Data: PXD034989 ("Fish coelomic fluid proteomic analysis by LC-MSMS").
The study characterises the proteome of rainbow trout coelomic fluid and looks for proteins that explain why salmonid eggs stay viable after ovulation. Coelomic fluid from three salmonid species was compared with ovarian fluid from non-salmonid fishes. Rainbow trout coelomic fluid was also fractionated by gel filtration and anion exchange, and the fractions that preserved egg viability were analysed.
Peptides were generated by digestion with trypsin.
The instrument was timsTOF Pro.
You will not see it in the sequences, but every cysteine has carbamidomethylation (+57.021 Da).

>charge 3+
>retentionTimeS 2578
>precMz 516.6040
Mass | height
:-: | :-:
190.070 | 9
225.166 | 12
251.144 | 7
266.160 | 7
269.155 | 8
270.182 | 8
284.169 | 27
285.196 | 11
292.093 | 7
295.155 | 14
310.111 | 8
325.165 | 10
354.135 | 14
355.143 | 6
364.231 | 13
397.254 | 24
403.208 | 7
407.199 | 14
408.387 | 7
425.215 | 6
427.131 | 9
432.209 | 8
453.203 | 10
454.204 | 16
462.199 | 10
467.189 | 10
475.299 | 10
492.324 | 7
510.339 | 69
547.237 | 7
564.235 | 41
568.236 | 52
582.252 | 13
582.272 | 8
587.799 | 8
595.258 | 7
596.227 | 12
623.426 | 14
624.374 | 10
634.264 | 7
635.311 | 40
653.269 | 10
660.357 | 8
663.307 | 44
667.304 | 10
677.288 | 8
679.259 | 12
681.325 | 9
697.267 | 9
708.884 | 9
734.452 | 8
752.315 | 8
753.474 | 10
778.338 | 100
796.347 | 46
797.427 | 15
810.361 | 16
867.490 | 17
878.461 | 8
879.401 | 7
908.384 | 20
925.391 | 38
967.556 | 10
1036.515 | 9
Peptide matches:
1. EVTHDVDEILIHK: 0.99
Formula: C68H110N18O23 | Precursor neutral mass: 1546.790 Da
Fragment matches: 284.169 y2, 397.254 y3, 510.339 y4, 623.426 y5, 867.490 y7, 660.357 y11²⁺, 582.252 b5, 681.325 b6, 796.347 b7, 925.391 b8, 266.160 y2-H2O, 734.452 y6-H2O, 564.235 b5-H2O, 663.307 b6-H2O, 778.338 b7-H2O, 364.231 internal LIH, 467.189 internal HDVD